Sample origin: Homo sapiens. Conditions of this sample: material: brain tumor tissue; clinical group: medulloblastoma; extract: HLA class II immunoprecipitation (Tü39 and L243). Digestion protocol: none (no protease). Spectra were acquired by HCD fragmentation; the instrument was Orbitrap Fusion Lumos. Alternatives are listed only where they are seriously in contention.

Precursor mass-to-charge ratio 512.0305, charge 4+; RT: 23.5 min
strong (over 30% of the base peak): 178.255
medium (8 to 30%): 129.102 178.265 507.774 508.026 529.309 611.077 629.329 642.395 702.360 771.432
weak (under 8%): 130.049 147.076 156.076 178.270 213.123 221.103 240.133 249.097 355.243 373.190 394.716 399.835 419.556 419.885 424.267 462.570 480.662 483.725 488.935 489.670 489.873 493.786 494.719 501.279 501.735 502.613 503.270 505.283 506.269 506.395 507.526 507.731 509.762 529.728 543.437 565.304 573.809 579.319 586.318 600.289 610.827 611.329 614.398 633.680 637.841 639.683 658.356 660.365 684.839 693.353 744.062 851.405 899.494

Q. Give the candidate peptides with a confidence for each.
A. RVVSSIEQKTEGAEKKQQ, probability 99%

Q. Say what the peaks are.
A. y(1) +Q = 147.076, y(5) = 660.365, y(7)^2+ +GA = 394.716, y(9)^2+ +TE = 509.762, y(10)^2+ +K = 573.809, y(11)^2+ +Q = 637.841, y(12)^2+ +E = 702.360, y(13)^3+ +I = 506.269, b(3) +RVV = 355.243, b(5) +SS = 529.309, b(6) +I = 642.395, b(7) +E = 771.432, b(8) +Q = 899.494, b(17)^3+ = 633.680, y(1)-NH3 = 130.049, y(11)-NH3^2+ = 629.329, y(12)-H2O^2+ = 693.353, b(4)-H2O = 424.267, a(6) = 614.398, parent-H2O^4+ = 507.526, parent-NH3^4+ = 507.774, parent-NH3^4+ 13C = 508.026

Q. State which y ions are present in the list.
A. y1, y5, y7, y9, y10, y11, y12 and y13.

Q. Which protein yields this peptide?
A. 14-3-3 protein zeta/delta (YWHAZ, P63104), residues 60 to 77.

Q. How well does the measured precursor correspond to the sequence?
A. Error in ppm: +0.8 (calculated m/z 512.0301).